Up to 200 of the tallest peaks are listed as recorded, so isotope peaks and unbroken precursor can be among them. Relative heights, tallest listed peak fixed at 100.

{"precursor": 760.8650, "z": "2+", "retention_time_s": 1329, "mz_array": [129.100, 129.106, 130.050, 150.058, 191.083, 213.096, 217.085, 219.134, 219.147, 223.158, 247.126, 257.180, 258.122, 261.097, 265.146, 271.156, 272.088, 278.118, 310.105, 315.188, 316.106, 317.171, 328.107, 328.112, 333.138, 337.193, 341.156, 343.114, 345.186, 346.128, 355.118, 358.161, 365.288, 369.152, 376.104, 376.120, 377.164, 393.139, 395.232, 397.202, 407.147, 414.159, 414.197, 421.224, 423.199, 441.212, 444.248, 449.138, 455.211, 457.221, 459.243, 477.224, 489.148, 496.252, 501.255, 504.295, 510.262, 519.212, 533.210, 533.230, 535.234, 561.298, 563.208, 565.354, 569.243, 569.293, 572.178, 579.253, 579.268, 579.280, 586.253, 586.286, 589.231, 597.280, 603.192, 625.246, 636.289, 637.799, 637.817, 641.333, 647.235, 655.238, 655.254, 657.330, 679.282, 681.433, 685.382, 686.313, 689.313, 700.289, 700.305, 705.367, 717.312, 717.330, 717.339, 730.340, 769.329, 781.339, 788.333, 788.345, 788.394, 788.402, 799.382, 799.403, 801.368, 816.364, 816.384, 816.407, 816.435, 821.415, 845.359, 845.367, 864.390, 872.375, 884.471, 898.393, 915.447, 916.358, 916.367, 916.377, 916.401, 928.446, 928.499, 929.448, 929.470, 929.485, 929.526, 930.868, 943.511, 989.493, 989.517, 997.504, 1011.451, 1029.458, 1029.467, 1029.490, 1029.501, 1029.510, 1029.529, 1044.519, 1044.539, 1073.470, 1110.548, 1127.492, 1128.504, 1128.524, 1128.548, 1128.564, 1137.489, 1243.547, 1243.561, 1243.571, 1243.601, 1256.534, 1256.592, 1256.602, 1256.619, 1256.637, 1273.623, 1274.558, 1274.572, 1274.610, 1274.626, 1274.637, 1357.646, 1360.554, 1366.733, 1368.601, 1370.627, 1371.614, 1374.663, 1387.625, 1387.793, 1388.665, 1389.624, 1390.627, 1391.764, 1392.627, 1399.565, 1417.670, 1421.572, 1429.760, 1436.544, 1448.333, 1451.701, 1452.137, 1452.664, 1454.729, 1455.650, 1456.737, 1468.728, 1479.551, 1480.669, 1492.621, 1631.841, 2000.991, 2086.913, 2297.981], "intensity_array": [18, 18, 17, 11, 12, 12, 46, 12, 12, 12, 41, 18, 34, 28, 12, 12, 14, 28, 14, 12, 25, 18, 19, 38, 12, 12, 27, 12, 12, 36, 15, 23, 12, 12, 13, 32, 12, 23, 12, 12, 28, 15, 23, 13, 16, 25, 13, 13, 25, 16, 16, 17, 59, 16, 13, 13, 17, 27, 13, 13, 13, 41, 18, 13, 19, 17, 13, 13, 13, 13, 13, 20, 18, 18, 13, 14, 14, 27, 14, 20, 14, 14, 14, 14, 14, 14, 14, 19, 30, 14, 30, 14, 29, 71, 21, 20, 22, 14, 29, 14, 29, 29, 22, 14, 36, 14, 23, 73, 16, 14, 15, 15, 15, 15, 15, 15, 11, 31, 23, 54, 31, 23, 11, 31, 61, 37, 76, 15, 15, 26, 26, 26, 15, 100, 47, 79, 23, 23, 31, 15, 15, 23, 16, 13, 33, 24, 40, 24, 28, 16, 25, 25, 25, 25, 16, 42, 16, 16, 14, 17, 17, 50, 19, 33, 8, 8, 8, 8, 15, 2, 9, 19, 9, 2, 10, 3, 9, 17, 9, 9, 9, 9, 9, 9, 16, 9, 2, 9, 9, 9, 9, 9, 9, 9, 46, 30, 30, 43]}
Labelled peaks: y2 +LD at 247.126 | y4 +ET at 477.224 | y12 at 1392.627 | b5 at 586.286 | b6 +M at 717.330 | b7 +V at 816.384 | b8 +I at 929.470 | b9 +D at 1044.519 | b11 +ET at 1274.610 | b11²⁺ at 637.799 | b12 +L at 1387.625 | y12-H2O at 1374.663 | b4-NH3 at 455.211 | b5-NH3 at 569.243 | b6-NH3 at 700.305 | b7-NH3 at 799.382 | b11-H2O at 1256.592 | b12-NH3 at 1370.627 | a7 at 788.402 | b12-NH3 M+1 at 1371.614
Candidate sequences: {"KVDENMVIDETLD": "98%"}
Mods: none; Error: +5.2 ppm; Cleavages seen: 8 of 12; Protein: Amyloid beta precursor like protein 2 (APLP2, Q06481); Protein's organism: Homo sapiens; Observed mass: 1519.715 Da; Order not shown by the fragments: V2-N5, E10-T11

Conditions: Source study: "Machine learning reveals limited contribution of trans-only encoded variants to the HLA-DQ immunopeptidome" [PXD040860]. The sample is from Homo sapiens. No digest: the peptides were measured without adding a protease. Tandem mass spectra were obtained on TripleTOF 5600.